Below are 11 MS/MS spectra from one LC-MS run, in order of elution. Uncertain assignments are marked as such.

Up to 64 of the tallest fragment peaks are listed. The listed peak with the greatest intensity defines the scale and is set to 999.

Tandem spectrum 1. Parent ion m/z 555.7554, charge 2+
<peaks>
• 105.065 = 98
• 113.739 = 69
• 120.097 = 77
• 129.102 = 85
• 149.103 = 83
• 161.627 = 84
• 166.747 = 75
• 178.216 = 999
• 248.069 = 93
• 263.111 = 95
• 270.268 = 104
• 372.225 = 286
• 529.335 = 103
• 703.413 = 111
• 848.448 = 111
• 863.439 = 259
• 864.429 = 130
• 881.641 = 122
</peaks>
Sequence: unassigned

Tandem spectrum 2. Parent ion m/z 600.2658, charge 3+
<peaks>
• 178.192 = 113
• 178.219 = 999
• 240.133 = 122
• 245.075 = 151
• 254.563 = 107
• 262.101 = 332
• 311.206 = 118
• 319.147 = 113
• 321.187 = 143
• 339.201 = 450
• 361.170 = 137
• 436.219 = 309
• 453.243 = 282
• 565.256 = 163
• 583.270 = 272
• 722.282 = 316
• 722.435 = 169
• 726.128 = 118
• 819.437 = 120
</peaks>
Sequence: none found

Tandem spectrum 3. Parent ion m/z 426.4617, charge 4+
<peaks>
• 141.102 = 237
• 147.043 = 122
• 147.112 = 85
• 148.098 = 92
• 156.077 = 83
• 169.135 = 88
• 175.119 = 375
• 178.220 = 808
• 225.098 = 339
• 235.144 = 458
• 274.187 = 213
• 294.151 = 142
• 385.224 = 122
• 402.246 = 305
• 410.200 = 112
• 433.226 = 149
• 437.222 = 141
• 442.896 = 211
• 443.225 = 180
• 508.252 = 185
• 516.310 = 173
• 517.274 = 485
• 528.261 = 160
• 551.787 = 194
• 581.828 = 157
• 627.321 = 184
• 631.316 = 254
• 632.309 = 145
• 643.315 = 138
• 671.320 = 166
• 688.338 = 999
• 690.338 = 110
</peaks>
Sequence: YVSHGATGK(+114.04)GNDQVR
Conf.: good, 90%
Molecular formula: C70H111N25O25 | Calculated mass: 1701.8183 Da | Precursor mass error: -0.4 ppm | Protein match: Argininosuccinate synthase (ASS1, P00966) | Location: 113-127
Interpreted peaks:
175.119 → y1
225.098 → SH internal
235.144 → a2
274.187 → y2
385.224 → y3-NH3
402.246 → y3
508.252 → b9^2
517.274 → y4
631.316 → y5
688.338 → y6

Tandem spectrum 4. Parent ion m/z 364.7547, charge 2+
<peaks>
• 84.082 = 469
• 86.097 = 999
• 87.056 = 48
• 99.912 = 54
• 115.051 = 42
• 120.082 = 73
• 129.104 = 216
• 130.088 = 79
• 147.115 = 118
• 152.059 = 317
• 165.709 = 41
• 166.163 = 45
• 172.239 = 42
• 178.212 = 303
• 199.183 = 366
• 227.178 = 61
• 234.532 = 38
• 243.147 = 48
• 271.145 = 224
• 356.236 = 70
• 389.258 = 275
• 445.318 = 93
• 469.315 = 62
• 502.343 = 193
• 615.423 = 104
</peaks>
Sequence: no peptide assigned

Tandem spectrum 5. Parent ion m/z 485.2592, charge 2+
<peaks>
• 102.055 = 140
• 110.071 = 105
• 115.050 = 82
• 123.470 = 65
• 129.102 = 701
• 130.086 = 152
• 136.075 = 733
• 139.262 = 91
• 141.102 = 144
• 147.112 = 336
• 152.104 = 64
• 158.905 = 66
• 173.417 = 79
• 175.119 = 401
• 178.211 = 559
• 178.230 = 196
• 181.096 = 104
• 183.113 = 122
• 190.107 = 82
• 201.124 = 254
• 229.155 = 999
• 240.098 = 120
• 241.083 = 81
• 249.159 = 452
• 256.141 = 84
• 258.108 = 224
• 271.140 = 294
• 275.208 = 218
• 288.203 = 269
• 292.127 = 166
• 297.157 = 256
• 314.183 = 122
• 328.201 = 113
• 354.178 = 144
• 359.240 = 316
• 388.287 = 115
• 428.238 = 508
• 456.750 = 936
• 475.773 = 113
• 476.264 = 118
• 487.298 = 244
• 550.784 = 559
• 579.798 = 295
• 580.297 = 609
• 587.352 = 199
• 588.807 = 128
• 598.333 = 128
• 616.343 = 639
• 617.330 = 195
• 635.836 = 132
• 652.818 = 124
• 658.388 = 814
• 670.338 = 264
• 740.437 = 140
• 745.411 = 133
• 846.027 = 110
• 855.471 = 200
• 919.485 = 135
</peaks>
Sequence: (-17.03)-QK(+114.04)EQALR
Conf.: good, 85%
Lower-ranked matches: something unlisted - speculative, 15%
Molecular formula: C40H68N14O14 | Calculated mass: 968.5039 Da | Precursor mass error: -0.1 ppm | Protein match: NF-kappa-B essential modulator (IKBKG, Q9Y6K9) | Location: 117-123
Interpreted peaks:
102.055 → E immonium
175.119 → y1
288.203 → y2
354.178 → b2
359.240 → y3
487.298 → y4
598.333 → y5-H2O
616.343 → y5

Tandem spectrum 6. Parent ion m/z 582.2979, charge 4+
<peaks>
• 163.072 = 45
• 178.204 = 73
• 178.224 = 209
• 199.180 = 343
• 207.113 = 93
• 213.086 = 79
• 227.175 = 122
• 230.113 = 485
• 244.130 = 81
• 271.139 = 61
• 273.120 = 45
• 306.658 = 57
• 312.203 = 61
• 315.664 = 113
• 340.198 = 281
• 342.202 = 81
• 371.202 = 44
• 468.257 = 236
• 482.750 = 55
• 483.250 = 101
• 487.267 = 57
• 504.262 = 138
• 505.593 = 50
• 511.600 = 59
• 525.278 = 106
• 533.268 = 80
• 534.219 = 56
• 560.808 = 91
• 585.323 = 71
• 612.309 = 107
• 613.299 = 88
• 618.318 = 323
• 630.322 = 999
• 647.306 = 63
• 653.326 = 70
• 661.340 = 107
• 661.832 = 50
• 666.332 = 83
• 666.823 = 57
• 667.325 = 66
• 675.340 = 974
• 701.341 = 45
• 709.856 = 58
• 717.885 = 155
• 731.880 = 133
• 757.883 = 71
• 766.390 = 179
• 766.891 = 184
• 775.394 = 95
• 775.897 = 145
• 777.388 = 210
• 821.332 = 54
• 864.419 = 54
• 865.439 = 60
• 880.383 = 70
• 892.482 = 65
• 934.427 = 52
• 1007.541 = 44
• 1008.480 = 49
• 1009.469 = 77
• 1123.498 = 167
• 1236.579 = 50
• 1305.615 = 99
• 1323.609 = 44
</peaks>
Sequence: unknown

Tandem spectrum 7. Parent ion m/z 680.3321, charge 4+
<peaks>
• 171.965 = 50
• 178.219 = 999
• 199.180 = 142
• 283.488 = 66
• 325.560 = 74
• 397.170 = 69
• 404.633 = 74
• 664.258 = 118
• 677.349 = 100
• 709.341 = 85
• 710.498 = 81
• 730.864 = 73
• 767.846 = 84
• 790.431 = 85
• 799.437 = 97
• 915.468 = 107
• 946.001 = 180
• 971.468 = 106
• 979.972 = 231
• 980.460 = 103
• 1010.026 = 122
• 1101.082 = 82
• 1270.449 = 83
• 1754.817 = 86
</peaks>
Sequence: no reliable match

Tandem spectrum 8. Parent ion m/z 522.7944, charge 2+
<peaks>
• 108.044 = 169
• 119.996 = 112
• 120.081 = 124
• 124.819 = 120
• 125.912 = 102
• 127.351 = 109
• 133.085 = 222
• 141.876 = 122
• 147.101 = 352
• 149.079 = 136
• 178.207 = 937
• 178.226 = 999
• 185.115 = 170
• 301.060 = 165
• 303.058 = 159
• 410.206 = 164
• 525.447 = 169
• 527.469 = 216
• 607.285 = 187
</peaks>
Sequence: unassigned

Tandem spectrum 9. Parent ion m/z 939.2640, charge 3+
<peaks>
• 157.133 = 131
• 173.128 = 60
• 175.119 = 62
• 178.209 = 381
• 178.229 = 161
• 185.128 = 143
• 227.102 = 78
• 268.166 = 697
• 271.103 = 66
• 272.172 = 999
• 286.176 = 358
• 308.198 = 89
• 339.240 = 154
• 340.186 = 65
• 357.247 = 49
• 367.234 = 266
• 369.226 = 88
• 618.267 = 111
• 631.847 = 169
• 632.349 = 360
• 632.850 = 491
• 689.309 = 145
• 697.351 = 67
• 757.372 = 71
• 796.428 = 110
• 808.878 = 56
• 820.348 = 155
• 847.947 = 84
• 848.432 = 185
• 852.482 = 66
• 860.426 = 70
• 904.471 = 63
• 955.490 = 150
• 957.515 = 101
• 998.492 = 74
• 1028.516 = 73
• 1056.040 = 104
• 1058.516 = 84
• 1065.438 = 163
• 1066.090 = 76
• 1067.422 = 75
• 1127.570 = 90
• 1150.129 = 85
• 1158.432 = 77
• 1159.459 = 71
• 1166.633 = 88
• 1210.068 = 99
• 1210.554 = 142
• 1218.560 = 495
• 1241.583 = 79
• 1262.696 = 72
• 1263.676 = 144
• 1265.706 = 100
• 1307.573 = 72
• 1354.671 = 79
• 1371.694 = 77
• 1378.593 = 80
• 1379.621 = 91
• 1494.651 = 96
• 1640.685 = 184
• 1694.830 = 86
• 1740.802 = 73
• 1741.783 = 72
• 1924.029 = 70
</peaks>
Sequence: no confident match

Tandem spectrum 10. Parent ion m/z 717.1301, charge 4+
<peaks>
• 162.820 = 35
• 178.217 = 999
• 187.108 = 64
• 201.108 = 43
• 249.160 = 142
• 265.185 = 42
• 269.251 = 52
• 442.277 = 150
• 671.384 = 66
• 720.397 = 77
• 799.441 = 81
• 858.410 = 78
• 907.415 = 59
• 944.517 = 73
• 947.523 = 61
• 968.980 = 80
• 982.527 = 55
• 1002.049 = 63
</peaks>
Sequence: unidentified

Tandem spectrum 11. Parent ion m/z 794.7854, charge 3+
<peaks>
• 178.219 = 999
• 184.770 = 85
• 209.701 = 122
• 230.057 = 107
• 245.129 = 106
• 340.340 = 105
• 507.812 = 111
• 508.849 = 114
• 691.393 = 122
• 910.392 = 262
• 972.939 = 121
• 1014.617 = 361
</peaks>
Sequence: FYAK(+114.04)GALQYLVPILTQTLTK
Conf.: tentative, 60%
Lower-ranked matches: something unlisted - tentative, 40%
Interpreted peaks:
507.812 → y9^2
691.393 → y6
1014.617 → y9

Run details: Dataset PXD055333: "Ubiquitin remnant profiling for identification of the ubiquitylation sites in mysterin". organism=Homo sapiens. Recorded for this sample: strain: HEK293T; material: cells; genotype: mysterin wild type overexpression; extract: K-ε-GG ubiquitin remnant peptide enrichment. Protein cleavage by trypsin. Recorded with HCD fragmentation (instrument: Orbitrap Fusion Lumos).